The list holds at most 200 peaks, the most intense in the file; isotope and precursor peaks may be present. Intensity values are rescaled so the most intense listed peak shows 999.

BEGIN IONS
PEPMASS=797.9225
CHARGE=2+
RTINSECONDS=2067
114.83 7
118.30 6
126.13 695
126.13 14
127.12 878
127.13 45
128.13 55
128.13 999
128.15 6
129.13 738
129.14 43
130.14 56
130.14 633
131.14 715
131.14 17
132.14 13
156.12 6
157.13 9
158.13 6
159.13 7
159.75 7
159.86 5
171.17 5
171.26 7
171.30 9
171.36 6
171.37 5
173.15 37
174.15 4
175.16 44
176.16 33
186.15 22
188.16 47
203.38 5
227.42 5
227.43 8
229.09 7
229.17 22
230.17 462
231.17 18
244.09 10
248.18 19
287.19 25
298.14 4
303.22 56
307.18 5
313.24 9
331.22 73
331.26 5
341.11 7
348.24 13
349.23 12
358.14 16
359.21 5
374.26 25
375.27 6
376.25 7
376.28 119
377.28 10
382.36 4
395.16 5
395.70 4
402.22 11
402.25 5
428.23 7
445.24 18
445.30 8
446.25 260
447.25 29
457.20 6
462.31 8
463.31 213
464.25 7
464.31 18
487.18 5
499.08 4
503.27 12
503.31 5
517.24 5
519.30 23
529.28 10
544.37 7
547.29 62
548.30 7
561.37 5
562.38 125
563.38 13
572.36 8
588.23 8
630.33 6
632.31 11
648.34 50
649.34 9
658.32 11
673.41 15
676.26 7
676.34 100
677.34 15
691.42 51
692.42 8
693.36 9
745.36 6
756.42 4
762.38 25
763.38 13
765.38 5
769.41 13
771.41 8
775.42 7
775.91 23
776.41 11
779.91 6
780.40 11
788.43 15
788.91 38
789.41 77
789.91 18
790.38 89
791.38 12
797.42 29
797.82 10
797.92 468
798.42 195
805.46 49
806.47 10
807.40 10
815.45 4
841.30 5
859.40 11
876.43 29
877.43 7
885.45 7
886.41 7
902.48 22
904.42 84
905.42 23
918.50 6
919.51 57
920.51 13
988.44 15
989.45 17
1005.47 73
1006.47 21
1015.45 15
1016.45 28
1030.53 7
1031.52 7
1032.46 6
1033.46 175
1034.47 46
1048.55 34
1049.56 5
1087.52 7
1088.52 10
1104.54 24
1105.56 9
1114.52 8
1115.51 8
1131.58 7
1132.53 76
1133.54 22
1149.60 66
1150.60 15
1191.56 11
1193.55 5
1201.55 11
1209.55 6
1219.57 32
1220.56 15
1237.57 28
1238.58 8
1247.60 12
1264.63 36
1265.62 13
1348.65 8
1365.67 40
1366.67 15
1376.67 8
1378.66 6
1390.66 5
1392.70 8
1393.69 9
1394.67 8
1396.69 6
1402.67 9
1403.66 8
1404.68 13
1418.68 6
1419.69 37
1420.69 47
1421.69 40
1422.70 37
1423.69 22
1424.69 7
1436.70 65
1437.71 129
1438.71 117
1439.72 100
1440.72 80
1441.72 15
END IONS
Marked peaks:
- y1+ +K[TMT6plex], 376.28
- y2+ +S, 463.31
- y3+ +V, 562.38
- y4+ +E, 691.42
- y5+ +N, 805.46
- y6+ +N, 919.51
- y7+ +E, 1048.55
- y8+ +T, 1149.60
- y9+ +D, 1264.63
- b1+ +[TMT6plex]-T, 331.22
- b2+ +D, 446.25
- b3+ +T, 547.29
- b4+ +E, 676.34
- b5+ +N, 790.38
- b6+ +N, 904.42
- b7+ +E, 1033.46
- b8+ +V, 1132.53
- b9+ +S, 1219.57
- y2-H2O+, 445.30
- y3-H2O+, 544.37
- y4-H2O+, 673.41
- y5-NH3+, 788.43
- y6-NH3+, 902.48
- y7-H2O+, 1030.53
- y7-NH3+, 1031.52
- y8-H2O+, 1131.58
- y9-NH3+, 1247.60
- b2-H2O+, 428.23
- b3-H2O+, 529.28
- b4-H2O+, 658.32
- b6-H2O+, 886.41
- b7-H2O+, 1015.45
- b7-NH3+, 1016.45
- b8-H2O+, 1114.52
- b8-NH3+, 1115.51
- b9-H2O+, 1201.55
- a1+, 303.22
- a3+, 519.30
- a4+, 648.34
- a5+, 762.38
- a6+, 876.43
- a7+, 1005.47
- a8+, 1104.54
- parent-H2O++, 788.91
- parent-NH3++, 789.41
- parent++, 797.92
- int. NN, 229.09
- int. EN, 244.09
- int. ENN, 358.14
- int. NNEV, 457.20
- int. ENNE, 487.18
- cleaved tag, 230.17
- tag reporter, 126.13
- tag reporter, 126.13
- tag reporter, 127.12
- tag reporter, 127.13
- tag reporter, 128.13
- tag reporter, 128.13
- tag reporter, 129.13
- tag reporter, 129.14
- tag reporter, 130.14
- tag reporter, 130.14
- tag reporter, 131.14
- tag reporter, 131.14
- tag reporter iso1, 132.14
- cleaved tag iso1, 231.17
- y1+ iso1, 377.28
- b2+ iso1, 447.25
- y2+ iso1, 464.31
- b3+ iso1, 548.30
- y3+ iso1, 563.38
- a4+ iso1, 649.34
- b4+ iso1, 677.34
- y4+ iso1, 692.42
- a5+ iso1, 763.38
- parent-NH3++ iso1, 789.91
- b5+ iso1, 791.38
- parent++ iso1, 798.42
- y5+ iso1, 806.47
- a6+ iso1, 877.43
- b6+ iso1, 905.42
- y6+ iso1, 920.51
- a7+ iso1, 1006.47
- b7+ iso1, 1034.47
- y7+ iso1, 1049.56
- b8+ iso1, 1133.54
- y8+ iso1, 1150.60
- b9+ iso1, 1220.56
- y9+ iso1, 1265.62
Peptide: [TMT6plex]-TDTENNEVSK[TMT6plex] (confident, 99%)
Molecular formula: C60[13C]8H113N15[15N]2O26; Calculated monoisotopic mass: 1593.8252 Da; Explained intensity: 83%; Bonds covered: 9 of 9; From protein: E3 SUMO-protein ligase KIAA1586 (KIAA1586, Q9HCI6); Neutral mass: 1593.830 Da

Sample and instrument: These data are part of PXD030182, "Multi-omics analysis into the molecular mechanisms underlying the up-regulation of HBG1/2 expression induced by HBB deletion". Organism: Homo sapiens. FASP trypsin digestion, 6-plex TMT labelling, HPLC peptide fractionation, TiO2 phosphopeptide enrichment; nano-LC (EASY-nLC 1000) C18 gradient with formic acid/acetonitrile, Orbitrap Exploris 480, DDA top-15 HCD. Conditions of this sample: strain: HUDEP2; material: cells; mixed conditions: wild type and HBB knockout. Peptides were generated by digestion with trypsin. Method used for fragmentation: HCD.